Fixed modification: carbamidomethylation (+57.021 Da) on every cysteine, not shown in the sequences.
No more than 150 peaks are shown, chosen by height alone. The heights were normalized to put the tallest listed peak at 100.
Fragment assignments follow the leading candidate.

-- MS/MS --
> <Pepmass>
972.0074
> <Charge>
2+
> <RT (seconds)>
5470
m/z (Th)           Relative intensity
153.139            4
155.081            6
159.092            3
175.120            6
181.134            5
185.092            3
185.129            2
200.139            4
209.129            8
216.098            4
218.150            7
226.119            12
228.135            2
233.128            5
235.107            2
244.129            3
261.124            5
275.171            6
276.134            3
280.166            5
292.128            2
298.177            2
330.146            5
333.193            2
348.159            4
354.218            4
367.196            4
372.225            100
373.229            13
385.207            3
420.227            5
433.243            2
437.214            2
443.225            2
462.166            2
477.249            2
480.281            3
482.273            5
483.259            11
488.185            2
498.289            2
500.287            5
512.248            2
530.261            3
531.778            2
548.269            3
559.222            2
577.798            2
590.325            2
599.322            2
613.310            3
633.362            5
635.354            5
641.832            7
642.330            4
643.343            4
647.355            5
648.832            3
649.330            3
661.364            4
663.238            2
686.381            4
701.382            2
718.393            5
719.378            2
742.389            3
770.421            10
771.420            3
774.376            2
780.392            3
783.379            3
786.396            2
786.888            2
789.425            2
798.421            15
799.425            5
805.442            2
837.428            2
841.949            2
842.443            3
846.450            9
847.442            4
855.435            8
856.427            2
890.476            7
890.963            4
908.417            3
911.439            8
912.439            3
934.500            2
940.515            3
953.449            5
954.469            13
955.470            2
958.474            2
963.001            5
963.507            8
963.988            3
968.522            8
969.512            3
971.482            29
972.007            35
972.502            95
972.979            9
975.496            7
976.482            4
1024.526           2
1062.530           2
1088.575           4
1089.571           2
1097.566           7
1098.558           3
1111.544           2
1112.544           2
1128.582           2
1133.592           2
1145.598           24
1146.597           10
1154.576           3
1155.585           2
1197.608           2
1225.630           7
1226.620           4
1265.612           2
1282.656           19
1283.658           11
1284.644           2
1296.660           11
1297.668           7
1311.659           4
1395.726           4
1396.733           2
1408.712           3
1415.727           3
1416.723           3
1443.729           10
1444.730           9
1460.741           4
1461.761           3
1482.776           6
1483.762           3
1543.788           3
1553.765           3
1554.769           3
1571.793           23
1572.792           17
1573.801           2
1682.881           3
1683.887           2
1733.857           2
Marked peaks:
y2 218.150
y3 275.171
y4 372.225
y5 500.287
y6 647.355
y7 718.393
y8 789.425
y9 846.450
y10 975.496
y11 1088.575
y12 1145.598
y13 1282.656
y13++ 641.832
y14 1395.726
y15 1482.776
y17 1682.881
y17++ 841.949
y18++ 890.476
b2 261.124
b3 348.159
b5 548.269
b6 661.364
b7 798.421
b8 855.435
b9 968.522
b10 1097.566
b11 1154.576
b11++ 577.798
b12 1225.630
b12++ 613.310
b13 1296.660
b13++ 648.832
b14 1443.729
b15 1571.793
b15++ 786.396
y2-H2O 200.139
y5-NH3 483.259
y10-NH3 958.474
y12-NH3 1128.582
y13-NH3 1265.612
b3-H2O 330.146
b4-H2O 443.225
b5-H2O 530.261
b6-H2O 643.343
b8-H2O 837.428
b15-H2O 1553.765
b15-NH3 1554.769
a2 233.128
a6 633.362
a7 770.421
a14 1415.727
a15 1543.788
prec-H2O++ 963.001
prec-NH3++ 963.507
prec++ 972.007
int PG 155.081
int PS 185.092
int QP 226.119
int FQ 276.134
int PSL-H2O 280.166
int PSL 298.177
int PSLS 385.207
int HGIE 437.214
int PSLSLH 635.354
y4 13C 373.229
y13++ 13C 642.330
b13++ 13C 649.330
a7 13C 771.420
b7 13C 799.425
y17++ 13C 842.443
y11 13C 1089.571
y12 13C 1146.597
b11 13C 1155.585
y13 13C 1283.658
b13 13C 1297.668
y14 13C 1396.733
a14 13C 1416.723
b14 13C 1444.730
b15 13C 1572.792
b15 13C2 1573.801
y17 13C 1683.887
Proposed peptide: YPSLSLHGIEGAAFQPGAK
Conf.: high
Mods: none; Precursor error: +2.8 ppm; Intensity explained: 64%; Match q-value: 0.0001; Organism: Bombyx mori

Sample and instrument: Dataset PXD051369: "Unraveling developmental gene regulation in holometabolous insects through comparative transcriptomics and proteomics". organism=Bombyx mori. Sample conditions: material: whole animal; time: egg, freshly laid (white); stage: egg. The protease here was trypsin. MS2 spectra: HCD, acquired on Orbitrap Exploris 480.